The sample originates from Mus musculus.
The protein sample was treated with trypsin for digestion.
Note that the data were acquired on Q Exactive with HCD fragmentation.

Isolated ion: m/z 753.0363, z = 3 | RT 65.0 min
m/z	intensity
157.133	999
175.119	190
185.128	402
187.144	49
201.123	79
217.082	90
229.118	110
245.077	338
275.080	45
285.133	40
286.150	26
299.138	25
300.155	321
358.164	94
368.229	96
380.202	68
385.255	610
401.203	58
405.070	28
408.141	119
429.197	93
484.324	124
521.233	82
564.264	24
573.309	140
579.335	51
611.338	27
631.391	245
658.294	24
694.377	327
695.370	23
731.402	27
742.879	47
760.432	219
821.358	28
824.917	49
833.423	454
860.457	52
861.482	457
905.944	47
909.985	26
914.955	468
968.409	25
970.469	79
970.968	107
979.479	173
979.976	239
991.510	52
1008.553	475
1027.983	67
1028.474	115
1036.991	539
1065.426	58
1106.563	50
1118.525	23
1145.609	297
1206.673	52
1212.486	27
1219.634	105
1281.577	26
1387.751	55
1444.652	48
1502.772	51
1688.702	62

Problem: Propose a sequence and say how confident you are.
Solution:
  ALDEYYDK[GG]HFTEFVPLR - 99%

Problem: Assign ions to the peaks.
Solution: y1 175.12 | y3 385.26 | y4 484.32 | y5 631.39 | y6 760.43 | y7 861.48 | y8 1008.55 | y9 1145.61 | y9 2+ 573.31 | y10 1387.75 | y10 2+ 694.38 | y11 1502.77 | y12 2+ 833.42 | y13 2+ 914.96 | y14 2+ 979.48 | y15 2+ 1036.99 | b2 185.13 | b3 300.16 | b4 429.20 | y3-NH3 368.23 | y11-H2O 2+ 742.88 | y13-H2O 2+ 905.94 | y14-H2O 2+ 970.47 | y14-NH3 2+ 970.97 | y15-H2O 2+ 1027.98 | y15-NH3 2+ 1028.47 | a2 157.13 | a4 401.20 | LD-CO internal 201.12 | DE-CO internal 217.08 | LD internal 229.12 | DE internal 245.08 | HF internal 285.13 | K[GG]H internal 380.20 | DEY internal 408.14 | YDK[GG] internal 521.23 | YDK[GG]H internal 658.29 | y14 2+ M+1 979.98

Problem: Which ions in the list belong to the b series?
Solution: b2, b3 and b4.

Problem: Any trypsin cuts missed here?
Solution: No missed cleavages.

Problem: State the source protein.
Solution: V-type proton ATPase catalytic subunit A (Atp6v1a, P50516), residues 460 to 476.

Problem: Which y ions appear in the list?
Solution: y1, y3, y4, y5, y6, y7, y8, y9, y10, y11, y12, y13, y14 and y15.